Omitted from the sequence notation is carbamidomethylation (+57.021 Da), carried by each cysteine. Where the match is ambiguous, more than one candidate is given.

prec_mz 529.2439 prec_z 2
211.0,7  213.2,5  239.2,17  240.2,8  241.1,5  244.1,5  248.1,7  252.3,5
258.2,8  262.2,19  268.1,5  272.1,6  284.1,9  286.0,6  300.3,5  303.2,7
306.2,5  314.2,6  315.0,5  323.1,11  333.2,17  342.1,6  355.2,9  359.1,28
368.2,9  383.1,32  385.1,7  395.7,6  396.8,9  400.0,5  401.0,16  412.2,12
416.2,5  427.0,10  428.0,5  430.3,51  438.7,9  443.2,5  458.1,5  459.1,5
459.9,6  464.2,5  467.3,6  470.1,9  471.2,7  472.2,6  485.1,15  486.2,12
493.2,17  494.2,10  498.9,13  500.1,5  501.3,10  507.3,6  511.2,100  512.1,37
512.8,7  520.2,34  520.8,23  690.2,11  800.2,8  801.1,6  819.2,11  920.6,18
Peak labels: 248.1 is y(2) +TK; 464.2 is y(4) +ES; 690.2 is y(6) +PE; 819.2 is y(7) +E; 920.6 is y(8) +T; 239.2 is b(2) +HT; 368.2 is b(3) +E; 520.2 is prec-H2O^2
Proposed peptides:
* HTEPEESTK, near certain, 98%
Theoretical neutral mass: 1056.4724 Da
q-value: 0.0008
Taxon: Bacillus subtilis
Neutral mass: 1056.473 Da

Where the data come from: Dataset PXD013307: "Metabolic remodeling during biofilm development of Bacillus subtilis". The sample is from Bacillus subtilis subsp. subtilis NCIB 3610 = ATCC 6051 = DSM 10. Sample details: strain: NCIB 3610; material: pellicle biofilm cells; time: 32 h. The proteins had been digested by trypsin. The technique used to fragment the peptides was HCD. Fragment m/z values are accurate only to about 0.5.